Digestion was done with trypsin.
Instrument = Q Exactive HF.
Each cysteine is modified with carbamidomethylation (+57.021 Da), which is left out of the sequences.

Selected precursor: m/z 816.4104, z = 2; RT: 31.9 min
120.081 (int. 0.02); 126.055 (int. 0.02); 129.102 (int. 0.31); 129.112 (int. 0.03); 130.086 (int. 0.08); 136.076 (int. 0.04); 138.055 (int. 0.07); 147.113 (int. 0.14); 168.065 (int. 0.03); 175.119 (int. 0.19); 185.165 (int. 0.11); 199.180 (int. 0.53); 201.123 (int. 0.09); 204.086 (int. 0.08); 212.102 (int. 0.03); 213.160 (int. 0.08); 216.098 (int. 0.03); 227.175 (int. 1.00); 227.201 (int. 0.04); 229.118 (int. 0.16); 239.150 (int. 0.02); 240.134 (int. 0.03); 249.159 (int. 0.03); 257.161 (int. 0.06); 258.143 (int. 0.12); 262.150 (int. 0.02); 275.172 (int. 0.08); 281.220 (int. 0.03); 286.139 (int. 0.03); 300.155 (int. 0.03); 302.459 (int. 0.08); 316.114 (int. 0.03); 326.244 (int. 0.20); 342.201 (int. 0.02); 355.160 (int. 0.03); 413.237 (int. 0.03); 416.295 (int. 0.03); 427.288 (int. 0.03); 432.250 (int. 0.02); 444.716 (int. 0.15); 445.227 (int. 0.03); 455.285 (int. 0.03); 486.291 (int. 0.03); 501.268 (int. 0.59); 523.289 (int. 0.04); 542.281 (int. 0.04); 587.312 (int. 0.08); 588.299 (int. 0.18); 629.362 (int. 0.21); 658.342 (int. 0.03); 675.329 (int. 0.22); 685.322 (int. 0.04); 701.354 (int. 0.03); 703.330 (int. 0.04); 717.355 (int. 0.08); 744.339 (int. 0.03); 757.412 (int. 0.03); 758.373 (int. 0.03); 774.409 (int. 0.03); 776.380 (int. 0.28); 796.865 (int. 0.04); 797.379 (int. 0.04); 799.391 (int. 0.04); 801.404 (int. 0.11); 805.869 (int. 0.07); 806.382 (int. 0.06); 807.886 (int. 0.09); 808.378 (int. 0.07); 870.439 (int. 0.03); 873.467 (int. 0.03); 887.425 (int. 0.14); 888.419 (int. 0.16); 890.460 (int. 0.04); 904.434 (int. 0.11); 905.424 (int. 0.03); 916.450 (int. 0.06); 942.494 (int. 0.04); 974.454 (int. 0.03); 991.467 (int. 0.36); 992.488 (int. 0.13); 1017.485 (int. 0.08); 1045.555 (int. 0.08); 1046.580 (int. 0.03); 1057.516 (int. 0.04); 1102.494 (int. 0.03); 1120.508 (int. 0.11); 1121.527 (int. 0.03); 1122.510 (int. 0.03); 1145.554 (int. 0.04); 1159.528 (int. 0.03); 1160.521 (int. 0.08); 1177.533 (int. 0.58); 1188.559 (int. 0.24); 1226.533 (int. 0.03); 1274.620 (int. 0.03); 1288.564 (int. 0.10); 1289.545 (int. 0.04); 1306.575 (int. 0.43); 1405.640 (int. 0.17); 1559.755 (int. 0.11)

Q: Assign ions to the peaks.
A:
y1	147.11
y2	275.17
y4	501.27
y5	588.30
y6	675.33
y7	776.38
y8	904.43
y9	991.47
y10	1120.51
y11	1177.53
y12	1306.58
y13	1405.64
y13++	703.33
b2	227.18
b3	326.24
b4	455.29
y1-H2O	129.10
y1-NH3	130.09
y2-H2O	257.16
y2-NH3	258.14
y7-H2O	758.37
y10-H2O	1102.49
y11-H2O	1159.53
y12-H2O	1288.56
y12-NH3	1289.55
a2	199.18
a4	427.29
int. LV-CO	185.17
int. VE-CO	201.12
int. LV	213.16
int. SQ	216.10
int. VE	229.12
int. VEG	286.14
int. EGE	316.11
int. LVE	342.20
int. PEQ	355.16

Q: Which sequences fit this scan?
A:
1) LLVEGESQTSSPEQK (0.99)

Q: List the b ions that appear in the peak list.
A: b2, b3 and b4.

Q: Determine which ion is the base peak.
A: At m/z 227.175: b2, corresponding to the first 2 residues (LL), charge 1+.

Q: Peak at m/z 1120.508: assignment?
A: The signal at m/z 1120.508 corresponds to y10, namely the last 10 residues (ESQTSSPEQK), charge 1+.

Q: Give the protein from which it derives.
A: Nesprin-1 (A0A7M7IQN9), residues 13038 to 13052; it is shared, with other genes numbering 9.